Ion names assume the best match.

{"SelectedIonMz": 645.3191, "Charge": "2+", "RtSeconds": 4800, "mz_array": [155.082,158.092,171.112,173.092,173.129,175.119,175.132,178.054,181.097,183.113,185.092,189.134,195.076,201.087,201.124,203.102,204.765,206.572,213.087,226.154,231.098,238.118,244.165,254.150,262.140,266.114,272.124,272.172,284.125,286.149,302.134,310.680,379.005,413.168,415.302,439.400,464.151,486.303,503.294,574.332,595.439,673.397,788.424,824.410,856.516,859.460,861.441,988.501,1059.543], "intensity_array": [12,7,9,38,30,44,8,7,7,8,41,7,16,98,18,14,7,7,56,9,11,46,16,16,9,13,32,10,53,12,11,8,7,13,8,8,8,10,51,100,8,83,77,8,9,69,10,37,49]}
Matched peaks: y5 (574.332), internal AE (201.087), y6 (673.397), y7 (788.424), y8 (859.460), b2-H2O (213.087), b3-H2O (284.125), y4 (503.294), y10 (1059.543), internal TA (173.092), y9 (988.501), internal AEA (272.124), internal SL-CO (173.129), internal SL (201.124), a2 (203.102), b4-H2O (413.168), y2-NH3 (286.149), internal TA-H2O (155.082), b2 (231.098), b3 (302.134), internal VA (171.112), internal SL-H2O (183.113), y1 (189.134)
Putative peptide: ETAEADVASLNR(me)
P(correct): 0.75
Alternative assignments: something unlisted (confidence 0.25)
Measured neutral mass: 1288.624 Da

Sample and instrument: Species: Mus musculus. Enzyme: trypsin. Fragmentation: HCD; instrument: Q Exactive.